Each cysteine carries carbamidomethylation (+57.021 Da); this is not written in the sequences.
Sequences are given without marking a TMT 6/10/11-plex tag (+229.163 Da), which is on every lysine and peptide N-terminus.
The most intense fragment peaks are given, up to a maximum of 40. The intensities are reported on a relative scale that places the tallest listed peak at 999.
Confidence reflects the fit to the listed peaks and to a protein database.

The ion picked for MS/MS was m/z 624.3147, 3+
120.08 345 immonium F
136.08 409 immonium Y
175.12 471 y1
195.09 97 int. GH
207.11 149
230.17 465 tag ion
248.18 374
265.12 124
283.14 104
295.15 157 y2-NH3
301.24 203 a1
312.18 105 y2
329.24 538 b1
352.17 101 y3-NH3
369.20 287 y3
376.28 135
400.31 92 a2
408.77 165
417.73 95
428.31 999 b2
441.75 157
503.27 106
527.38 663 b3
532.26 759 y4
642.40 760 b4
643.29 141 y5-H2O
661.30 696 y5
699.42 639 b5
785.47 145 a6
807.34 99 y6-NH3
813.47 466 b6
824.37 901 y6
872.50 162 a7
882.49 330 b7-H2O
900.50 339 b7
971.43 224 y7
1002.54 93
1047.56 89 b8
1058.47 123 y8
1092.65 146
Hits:
  VVVN[Deamidated]GNSFYEYGHR (prob. 99%)
Modified residues: deamidation on N4
Elemental formula: C82[13C]4H124N21[15N]O25
Mass error: +0.5 ppm
Share of listed intensity explained: 87%
Bonds covered: 13 of 13
Order taken from the database: none

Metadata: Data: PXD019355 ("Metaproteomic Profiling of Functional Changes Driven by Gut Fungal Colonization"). The sample analysed here came from Mus musculus. Gnotobiotic mice were colonized with a bacterial consortium, a fungal consortium, both, or kept germ-free to study how gut fungi change the host proteome. Jejunal tissue was analysed with TMT 6-plex labelling, with several samples mixed in each run. Conditions of this sample: material: jejunal tissue. Proteolytic enzyme: trypsin. MS2 spectra: HCD, acquired on Orbitrap Fusion Lumos.